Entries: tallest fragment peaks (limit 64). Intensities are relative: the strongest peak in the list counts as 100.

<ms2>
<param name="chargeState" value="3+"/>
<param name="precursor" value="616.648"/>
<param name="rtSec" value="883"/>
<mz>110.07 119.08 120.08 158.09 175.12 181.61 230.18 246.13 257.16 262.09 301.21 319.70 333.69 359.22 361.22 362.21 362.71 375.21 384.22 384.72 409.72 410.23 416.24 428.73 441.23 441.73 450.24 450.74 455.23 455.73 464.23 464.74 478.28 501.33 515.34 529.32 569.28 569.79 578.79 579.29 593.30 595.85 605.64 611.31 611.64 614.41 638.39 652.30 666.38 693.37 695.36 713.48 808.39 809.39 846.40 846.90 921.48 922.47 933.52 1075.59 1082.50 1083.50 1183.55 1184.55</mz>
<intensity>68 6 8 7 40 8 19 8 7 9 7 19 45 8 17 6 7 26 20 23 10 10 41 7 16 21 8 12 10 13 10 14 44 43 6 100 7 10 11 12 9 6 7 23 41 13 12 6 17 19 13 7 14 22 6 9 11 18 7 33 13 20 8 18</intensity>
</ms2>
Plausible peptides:
- [+229.1629]-EGIHTC[+57.0215]LDTNGFVR	confident, 99%
Mods: a TMT 6/10/11-plex tag on the N-terminus and carbamidomethylation on C6; Molecular formula: C76[13C]4H127N22[15N]O25S; Calculated mass: 1846.9199 Da; Matched intensity: 51%; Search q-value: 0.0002; Protein match: Pyruvate formate-lyase 1-activating enzyme (pflA, P0A9N6); Residues: 98-111; Residues whose order the peaks leave open: T9-N10, G11-V13
Assigned peaks: {"175.12": "y1", "478.28": "y4", "693.37": "y6", "808.39": "y7", "921.48": "y8", "359.22": "b1", "416.24": "b2", "529.32": "b3", "666.38": "b4", "333.69": "b4(2+)", "384.22": "b5(2+)", "464.23": "b6(2+)", "158.09": "y1-NH3", "257.16": "y2-NH3", "375.21": "b5-H2O(2+)", "455.23": "b6-H2O(2+)", "569.28": "b8-H2O(2+)", "501.33": "a3", "638.39": "a4", "262.09": "internal TC[+57.0215]", "110.07": "imm(H)", "120.08": "imm(F)"}

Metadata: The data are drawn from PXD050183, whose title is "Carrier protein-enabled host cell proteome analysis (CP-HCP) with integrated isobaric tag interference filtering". Sample species: Escherichia coli. DH5-alpha E. coli grown in LB, lysed, trypsin-digested, TMT-labelled and multiplexed with varying carrier proteome and BSA; analysed on Orbitrap Fusion by data-dependent MS2 or SPS-MS3 with real-time search. Sample details: strain: DH5-alpha; material: cell lysate digest; medium: LB broth. Peptides were generated by digestion with trypsin. The spectra come from Orbitrap Fusion, and fragmentation was by HCD.